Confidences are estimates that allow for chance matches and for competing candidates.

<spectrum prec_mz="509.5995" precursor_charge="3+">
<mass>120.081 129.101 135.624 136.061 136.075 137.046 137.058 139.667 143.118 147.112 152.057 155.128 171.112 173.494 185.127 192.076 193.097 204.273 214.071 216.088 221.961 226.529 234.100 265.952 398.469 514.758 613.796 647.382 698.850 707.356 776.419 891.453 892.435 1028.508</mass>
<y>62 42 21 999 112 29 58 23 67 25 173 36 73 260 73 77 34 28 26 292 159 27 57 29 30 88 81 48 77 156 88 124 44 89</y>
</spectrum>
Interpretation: IGITNHDEYSLVR(+10)
Match probability: 99%
Could also be: nothing close
Modified residues: a heavy SILAC label on R13; Formula: C60[13C]6H105N15[15N]4O22; Theoretical neutral mass: 1525.7764 Da; Mass error: +0.2 ppm; Backbone bonds with an ion: 7 of 12; Source protein: Talin-1 (TLN1, Q9Y490); Location: 119-131; Measured neutral mass: 1525.777 Da; Order not shown by the fragments: I3-N5, Y9-V12
What each peak is:
136.075	Imm-Y
143.118	a2
171.112	b2
185.127	y1
514.758	y8++
613.796	b11-NH3++
647.382	y5
698.850	y12-NH3++
707.356	y12++
776.419	y6
891.453	y7
1028.508	y8

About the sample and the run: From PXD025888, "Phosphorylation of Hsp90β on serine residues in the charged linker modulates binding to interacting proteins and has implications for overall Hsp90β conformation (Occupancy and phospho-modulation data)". Source organism: Homo sapiens. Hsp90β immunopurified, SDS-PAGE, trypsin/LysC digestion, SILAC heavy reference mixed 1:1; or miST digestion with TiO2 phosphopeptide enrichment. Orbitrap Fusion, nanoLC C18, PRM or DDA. Acquisition instrument: Orbitrap Fusion.